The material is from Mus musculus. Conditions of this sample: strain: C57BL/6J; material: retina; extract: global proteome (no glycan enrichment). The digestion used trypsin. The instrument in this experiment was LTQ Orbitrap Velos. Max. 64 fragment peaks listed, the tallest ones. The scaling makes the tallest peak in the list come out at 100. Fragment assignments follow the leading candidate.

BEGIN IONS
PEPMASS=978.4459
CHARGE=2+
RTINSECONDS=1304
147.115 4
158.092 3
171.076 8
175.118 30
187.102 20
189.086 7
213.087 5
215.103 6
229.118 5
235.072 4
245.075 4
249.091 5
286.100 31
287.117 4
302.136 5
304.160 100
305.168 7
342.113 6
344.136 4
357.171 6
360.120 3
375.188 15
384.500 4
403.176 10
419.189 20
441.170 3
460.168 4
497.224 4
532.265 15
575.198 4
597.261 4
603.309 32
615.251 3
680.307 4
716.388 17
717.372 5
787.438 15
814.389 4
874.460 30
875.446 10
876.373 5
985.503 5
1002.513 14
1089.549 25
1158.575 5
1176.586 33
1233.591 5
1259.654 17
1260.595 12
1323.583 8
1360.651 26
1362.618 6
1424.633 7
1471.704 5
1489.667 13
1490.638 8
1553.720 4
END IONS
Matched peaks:
* 175.118 = y(1) +R
* 304.160 = y(2) +E
* 419.189 = y(3) +D
* 532.265 = y(4) +L
* 603.309 = y(5) +A
* 716.388 = y(6) +L
* 787.438 = y(7) +A
* 874.460 = y(8) +S
* 1002.513 = y(9) +Q
* 1089.549 = y(10) +S
* 1176.586 = y(11) +S
* 1553.720 = y(14) +ETM[+15.9949]
* 189.086 = b(2) +TS
* 403.176 = b(4) +DV
* 1424.633 = b(14)
* 158.092 = y(1)-17
* 985.503 = y(9)-17
* 1158.575 = y(11)-18
* 171.076 = b(2)-18
* 286.100 = b(3)-18
* 615.251 = b(6)-18
* 375.188 = a(4)
* 215.103 = DV internal
* 229.118 = VE internal
* 235.072 = M[+15.9949]S internal
* 245.075 = DE internal
* 249.091 = TM[+15.9949] internal
* 302.136 = SDV internal
Top hit: TSDVETM[+15.9949]SSQSALALDER
Probability correct: 99%
Calculated mass: 1954.8790 Da | Backbone bonds with an ion: 13 of 17 | From protein: Microtubule-associated protein 1B (Map1b, P14873) | Protein's organism: Mus musculus | Measured neutral mass: 1954.877 Da | Order taken from the database: T1-S2, D3-V4, E5-M7